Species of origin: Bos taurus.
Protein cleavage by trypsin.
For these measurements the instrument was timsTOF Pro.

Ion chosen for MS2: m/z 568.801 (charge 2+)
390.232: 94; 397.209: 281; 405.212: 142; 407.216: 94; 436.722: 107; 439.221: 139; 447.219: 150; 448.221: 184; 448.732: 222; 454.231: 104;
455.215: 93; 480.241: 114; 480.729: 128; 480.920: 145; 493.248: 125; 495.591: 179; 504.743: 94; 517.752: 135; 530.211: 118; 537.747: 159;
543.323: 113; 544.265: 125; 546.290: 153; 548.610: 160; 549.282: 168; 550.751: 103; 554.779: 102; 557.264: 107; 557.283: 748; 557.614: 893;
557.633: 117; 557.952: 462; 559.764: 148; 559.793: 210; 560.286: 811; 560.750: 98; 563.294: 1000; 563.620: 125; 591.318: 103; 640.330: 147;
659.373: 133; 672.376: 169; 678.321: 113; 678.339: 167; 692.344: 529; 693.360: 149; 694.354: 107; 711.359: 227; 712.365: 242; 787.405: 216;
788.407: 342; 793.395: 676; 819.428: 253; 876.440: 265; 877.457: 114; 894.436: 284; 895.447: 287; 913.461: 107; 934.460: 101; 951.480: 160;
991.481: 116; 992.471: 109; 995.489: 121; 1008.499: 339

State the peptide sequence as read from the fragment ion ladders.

The precursor at m/z 568.801 with charge 2+ has a neutral mass of 1135.587 Da.

y series, C-terminal end first, starting from the mass of water plus a proton (19.018):
y ion 447.219: +428.201 = a gap, not read here
y ion 546.290: +99.071 = V
y ion 659.373: +113.083 = L/I
y ion 788.407: +129.034 = E
y ion 951.480: +163.073 = Y
y ion 1008.499: +57.019 = G
From the last y ion up to MH+: 128.10 = K

b series | from N-terminus | start H+ (1.007):
b ion 591.318: +590.311 = a gap, not read here
b ion 819.428: +228.110 = maybe D + L/I, or E + V, or M + P; order not shown
b ion 876.440: +57.012 = G
Gap between the last b ion and the whole peptide (MH+, less water): 242.14 = maybe E + L/I, or K + N; order not shown

b 819.428 plus y 447.219 differs from the neutral mass plus two protons by 129.04 = E

From these steps alone: KGYELVEG<gap 242.14>. Read L as L or I.

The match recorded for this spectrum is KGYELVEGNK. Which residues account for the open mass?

242.14 Da is NK, whose residues add up to 242.138.
The whole peptide comes to 1135.587 Da, against 1135.587 measured.

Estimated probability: 99%
Identified fragments: 447.219 = y_4, 546.290 = y_5, 559.793 = p-H2O²⁺, 560.286 = p-NH3²⁺, 591.318 = b_5, 659.373 = y_6, 672.376 = b_6-H2O, 788.407 = y_7, 819.428 = b_7, 876.440 = b_8, 934.460 = y_8-NH3, 951.480 = y_8, 991.481 = y_9-NH3, 1008.499 = y_9